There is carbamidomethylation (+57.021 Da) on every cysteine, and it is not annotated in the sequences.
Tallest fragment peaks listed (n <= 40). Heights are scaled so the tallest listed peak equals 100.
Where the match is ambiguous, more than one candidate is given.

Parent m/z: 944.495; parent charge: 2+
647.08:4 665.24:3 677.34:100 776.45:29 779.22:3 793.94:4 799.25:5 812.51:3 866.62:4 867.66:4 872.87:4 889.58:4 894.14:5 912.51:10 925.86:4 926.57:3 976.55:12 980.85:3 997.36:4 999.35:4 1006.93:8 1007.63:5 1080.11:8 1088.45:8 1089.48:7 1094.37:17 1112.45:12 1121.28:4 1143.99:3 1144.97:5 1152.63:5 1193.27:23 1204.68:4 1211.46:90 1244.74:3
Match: DGLLDAVDLSLVPYGNAR
Probability correct: 90%
Modified residues: none | Formula: C83H134N22O28 | Monoisotopic mass: 1886.9738 Da | Matched intensity: 65% | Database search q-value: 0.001 | Observed mass: 1886.975 Da
Annotated peaks: 677.34 y6, 1211.46 b12, 776.45 y7, 976.55 y9, 1112.45 b11, 912.51 b9, 799.25 b8, 999.35 b10, 889.58 y8, 1204.68 y11

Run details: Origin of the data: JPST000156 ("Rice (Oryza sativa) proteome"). In terms of species, the sample is from Oryza sativa. The sample: material: undifferentiated cultured cells; extract: tryptic digest. Enzyme: trypsin. These spectra were measured on LTQ Orbitrap. MS2 resolution: low (0.5 m/z tolerance).